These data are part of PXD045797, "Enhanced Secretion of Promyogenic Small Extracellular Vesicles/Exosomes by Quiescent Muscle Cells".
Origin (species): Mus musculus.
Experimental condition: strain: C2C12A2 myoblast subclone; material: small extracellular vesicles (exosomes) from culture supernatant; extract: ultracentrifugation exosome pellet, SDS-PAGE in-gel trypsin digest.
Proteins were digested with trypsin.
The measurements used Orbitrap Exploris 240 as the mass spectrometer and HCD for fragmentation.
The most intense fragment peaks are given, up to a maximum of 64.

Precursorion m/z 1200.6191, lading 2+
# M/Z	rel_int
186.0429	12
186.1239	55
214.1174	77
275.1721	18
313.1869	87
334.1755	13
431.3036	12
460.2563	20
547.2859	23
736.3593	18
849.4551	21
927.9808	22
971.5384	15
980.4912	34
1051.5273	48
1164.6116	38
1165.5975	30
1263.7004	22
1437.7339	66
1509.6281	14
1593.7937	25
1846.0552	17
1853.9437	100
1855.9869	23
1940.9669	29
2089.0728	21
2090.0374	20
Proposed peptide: NVVFSPYGVSSVLAMLQMTTAGK, confident, 99%
Calculated monoisotopic mass: 2399.2229 Da
Precursor mass error: +0.3 ppm
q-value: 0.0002
Protein's organism: Mus musculus
Explained peaks: 275.1721 y(3) +AGK, 736.3593 y(7), 849.4551 y(8) +L, 980.4912 y(9) +M, 1051.5273 y(10) +A, 1164.6116 y(11) +L, 1263.7004 y(12) +V, 1437.7339 y(14) +SS, 1853.9437 y(18), 1940.9669 y(19) +S, 214.1174 b(2) +NV, 313.1869 b(3) +V, 460.2563 b(4) +F, 547.2859 b(5) +S, 186.1239 a(2), 334.1755 internal-VFS